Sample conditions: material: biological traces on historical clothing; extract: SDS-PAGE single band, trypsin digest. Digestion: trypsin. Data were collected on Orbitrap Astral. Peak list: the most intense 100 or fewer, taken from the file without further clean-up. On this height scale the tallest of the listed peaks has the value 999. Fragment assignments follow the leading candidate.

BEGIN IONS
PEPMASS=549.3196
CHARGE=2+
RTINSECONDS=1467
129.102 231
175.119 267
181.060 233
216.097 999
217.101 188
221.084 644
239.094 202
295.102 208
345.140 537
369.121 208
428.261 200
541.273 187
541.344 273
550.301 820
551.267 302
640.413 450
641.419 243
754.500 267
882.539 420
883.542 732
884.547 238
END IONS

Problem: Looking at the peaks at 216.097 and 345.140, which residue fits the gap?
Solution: The residue matching the gap of 129.043 is glutamate (E), residue mass 129.043.

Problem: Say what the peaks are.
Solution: 175.119: y1 +R; 428.261: y4 +PGV; 541.344: y5 +L; 640.413: y6 +V; 882.539: y8 +EL; 216.097: b2 +SQ; 345.140: b3 +E; 217.101: b2 isotope; 641.419: y6 isotope

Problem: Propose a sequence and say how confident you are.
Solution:
* SQELVLPGVR (0.99)

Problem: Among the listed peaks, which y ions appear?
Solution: y1, y4, y5, y6 and y8.

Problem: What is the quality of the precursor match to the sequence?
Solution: A theoretical m/z of 549.3193 puts the error at +0.5 ppm.

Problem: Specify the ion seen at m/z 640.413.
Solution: What appears at m/z 640.413 is y6, namely the last 6 residues (VLPGVR), charge 1+.

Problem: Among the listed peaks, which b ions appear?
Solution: b2 and b3.